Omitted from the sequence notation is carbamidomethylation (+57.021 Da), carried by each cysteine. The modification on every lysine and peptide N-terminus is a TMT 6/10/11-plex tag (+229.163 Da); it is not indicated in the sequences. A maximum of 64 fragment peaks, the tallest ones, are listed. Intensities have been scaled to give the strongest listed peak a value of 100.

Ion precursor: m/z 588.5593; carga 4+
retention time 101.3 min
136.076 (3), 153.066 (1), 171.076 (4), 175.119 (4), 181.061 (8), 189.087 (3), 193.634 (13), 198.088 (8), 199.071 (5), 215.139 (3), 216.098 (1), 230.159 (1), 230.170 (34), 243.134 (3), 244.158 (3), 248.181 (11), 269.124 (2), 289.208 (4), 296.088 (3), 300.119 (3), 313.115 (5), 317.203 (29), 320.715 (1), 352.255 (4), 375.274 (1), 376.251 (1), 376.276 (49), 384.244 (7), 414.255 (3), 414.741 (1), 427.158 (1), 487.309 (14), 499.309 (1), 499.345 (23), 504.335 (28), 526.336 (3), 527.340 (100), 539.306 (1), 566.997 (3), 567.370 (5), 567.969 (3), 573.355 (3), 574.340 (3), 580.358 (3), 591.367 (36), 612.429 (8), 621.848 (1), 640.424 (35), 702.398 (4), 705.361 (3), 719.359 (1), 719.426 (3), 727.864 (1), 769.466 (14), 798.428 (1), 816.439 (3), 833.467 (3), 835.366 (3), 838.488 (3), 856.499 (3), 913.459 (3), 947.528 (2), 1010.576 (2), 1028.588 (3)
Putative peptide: SPLIESTANM(ox)DNNQSQK
Certainty: 90%
Elemental formula: C91[13C]8H165N25[15N]2O36S; Mass error: +10.2 ppm; Bonds covered: 12 of 16; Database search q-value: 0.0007; Protein match: Protein phosphatase 1 regulatory subunit 12A (PPP1R12A, O14974); Location: 299-315; Taxon: Homo sapiens; Neutral mass: 2350.208 Da; Residues the ladder does not order: T7-A8, N9-N12
Assignments: 171.076 is internal ST-H2O, 189.087 is internal ST, 198.088 is internal QS-H2O, 215.139 is internal IE-CO, 216.098 is internal QS, 230.170 is intact tag, 243.134 is internal IE, 244.158 is y(2)-NH3++, 289.208 is a(1), 317.203 is b(1), 376.276 is y(1), 414.255 is b(2), 487.309 is y(2)-NH3, 499.345 is a(3), 504.335 is y(2), 527.340 is b(3), 573.355 is y(3)-H2O, 574.340 is y(3)-NH3, 591.367 is y(3), 612.429 is a(4), 640.424 is b(4), 702.398 is y(4)-NH3, 719.426 is y(4), 769.466 is b(5), 816.439 is y(5)-NH3, 833.467 is y(5), 838.488 is b(6)-H2O, 856.499 is b(6), 1010.576 is b(8)-H2O, 1028.588 is b(8)

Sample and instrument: The biological material was derived from Homo sapiens. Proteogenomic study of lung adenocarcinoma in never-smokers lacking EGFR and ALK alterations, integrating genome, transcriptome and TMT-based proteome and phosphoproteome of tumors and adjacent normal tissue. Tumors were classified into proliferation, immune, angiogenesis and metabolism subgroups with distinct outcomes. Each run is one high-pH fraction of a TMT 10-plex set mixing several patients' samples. Experimental condition: material: lung tissue; clinical group: never-smoker lung adenocarcinoma without EGFR or ALK alteration; extract: tryptic peptides, high-pH reversed-phase fraction, global proteome; fraction: 19. Peptides were produced with trypsin as the protease. These are HCD spectra acquired on Q Exactive.